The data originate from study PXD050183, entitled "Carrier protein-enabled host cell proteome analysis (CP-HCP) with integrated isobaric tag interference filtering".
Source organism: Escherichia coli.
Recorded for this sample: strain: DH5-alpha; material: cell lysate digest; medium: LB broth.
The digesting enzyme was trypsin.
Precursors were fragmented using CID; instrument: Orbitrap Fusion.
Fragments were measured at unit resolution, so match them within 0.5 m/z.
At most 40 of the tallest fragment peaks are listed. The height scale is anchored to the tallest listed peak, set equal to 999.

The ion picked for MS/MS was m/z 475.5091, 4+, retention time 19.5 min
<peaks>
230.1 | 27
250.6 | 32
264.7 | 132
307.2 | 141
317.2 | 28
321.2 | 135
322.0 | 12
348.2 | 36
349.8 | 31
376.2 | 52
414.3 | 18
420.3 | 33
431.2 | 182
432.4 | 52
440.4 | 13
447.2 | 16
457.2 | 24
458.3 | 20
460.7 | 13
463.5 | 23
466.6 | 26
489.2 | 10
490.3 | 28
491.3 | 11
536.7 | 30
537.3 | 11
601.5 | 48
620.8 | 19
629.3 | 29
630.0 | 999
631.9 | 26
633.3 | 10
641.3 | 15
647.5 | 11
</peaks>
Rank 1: (tmt)-SNPLGEDFDYRK(tmt)
Confidence: 99%
Elemental formula: C79[13C]8H133N19[15N]2O26
Theoretical neutral mass: 1897.9940 Da
Precursor error: +7.0 ppm
Explained intensity: 73%
From protein: Catalase-peroxidase 1 (katG1, Q7A978)
Position in protein: 53-64
Protein's organism: Escherichia coli
Order not shown by the fragments: E6-D9, Y10-R11
Assignments: [(376.2, "y(1)+"), (348.2, "y(3)++"), (601.5, "y(7)++"), (630.0, "y(8)++"), (317.2, "b(1)+"), (431.2, "b(2)+"), (264.7, "b(3)++"), (321.2, "b(4)++"), (432.4, "b(2)+ 13C")]